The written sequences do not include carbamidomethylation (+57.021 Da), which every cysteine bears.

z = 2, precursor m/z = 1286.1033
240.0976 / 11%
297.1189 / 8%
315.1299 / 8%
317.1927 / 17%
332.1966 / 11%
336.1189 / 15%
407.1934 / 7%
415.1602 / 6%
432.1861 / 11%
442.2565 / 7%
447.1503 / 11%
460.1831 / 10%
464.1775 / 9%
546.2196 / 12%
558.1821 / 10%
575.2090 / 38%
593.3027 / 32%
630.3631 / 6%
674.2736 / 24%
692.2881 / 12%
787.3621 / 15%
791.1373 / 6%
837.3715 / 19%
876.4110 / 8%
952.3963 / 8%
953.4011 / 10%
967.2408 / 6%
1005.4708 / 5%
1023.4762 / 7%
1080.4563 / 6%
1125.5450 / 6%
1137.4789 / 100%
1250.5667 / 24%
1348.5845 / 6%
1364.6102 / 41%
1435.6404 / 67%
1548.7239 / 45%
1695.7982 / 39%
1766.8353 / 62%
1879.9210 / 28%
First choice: EQGYDVIAFLANIGQDEDFEAAR (secure)
Mods: none
Formula: C113H167N29O40
Theoretical neutral mass: 2570.1925 Da
Matched intensity: 88%
Cleavages seen: 14 of 22
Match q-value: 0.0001
Precursor neutral mass: 2570.192 Da
Order taken from the database: E1-G3, Y4-V6, E17-D18, F19-E20, A21-R23
Assignments: 317.1927 y3, 593.3027 y5, 837.3715 y7, 952.3963 y8, 1080.4563 y9, 1137.4789 y10, 1250.5667 y11, 1364.6102 y12, 1435.6404 y13, 1548.7239 y14, 1695.7982 y15, 1766.8353 y16, 1879.9210 y17, 315.1299 b3, 692.2881 b6, 876.4110 b8, 1023.4762 b9, 240.0976 b2-H2O, 297.1189 b3-H2O, 460.1831 b4-H2O, 575.2090 b5-H2O, 674.2736 b6-H2O, 787.3621 b7-H2O, 1005.4708 b9-H2O, 332.1966 int. IAF, 336.1189 int. GYD, 464.1775 int. QGYD, 953.4011 y8 isotope

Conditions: The material is from Sparus aurata. Protein digestion was performed with trypsin. For these measurements the instrument was Q Exactive.